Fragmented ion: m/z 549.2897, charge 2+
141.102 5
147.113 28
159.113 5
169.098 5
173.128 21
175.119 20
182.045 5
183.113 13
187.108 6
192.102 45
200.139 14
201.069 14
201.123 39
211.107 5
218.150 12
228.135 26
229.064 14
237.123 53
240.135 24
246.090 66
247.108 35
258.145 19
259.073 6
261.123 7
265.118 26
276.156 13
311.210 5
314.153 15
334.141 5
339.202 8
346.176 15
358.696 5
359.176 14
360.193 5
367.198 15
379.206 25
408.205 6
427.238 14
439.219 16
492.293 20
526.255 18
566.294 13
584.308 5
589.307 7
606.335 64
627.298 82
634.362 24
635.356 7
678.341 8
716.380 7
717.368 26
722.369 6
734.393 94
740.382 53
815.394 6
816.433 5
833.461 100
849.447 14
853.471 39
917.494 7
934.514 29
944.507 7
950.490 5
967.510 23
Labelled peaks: 175.119 = y1 | 379.206 = y3 | 492.293 = y4 | 606.335 = y5 | 734.393 = y6 | 833.461 = y7 | 934.514 = y8 | 265.118 = b2 | 589.307 = y5-NH3 | 717.368 = y6-NH3 | 816.433 = y7-NH3 | 247.108 = b2-H2O | 346.176 = b3-H2O | 237.123 = a2
Assignment: YTVQNLGFR
Match probability: 0.99
Mass error: -1.5 ppm
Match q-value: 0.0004
Neutral mass: 1096.565 Da
Stretches of unproven order: G7-F8
Probable second peptide in the scan: MNLLTSYEK (2+, m/z 549.78): 147.113 = y1 | 246.090 = b2 | 276.156 = y2 | 359.176 = b3 | 439.219 = y3 | 627.298 = y5 | 740.382 = y6 | 853.471 = y7 | 967.510 = y8

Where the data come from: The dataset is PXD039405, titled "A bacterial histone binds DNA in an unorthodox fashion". Recorded for this sample: organism: Bdellovibrio bacteriovorus; material: cells; extract: whole cell extract; method: Q Exactive, HCD, 120 min gradient. Cleaved with trypsin. The technique used to fragment the peptides was HCD.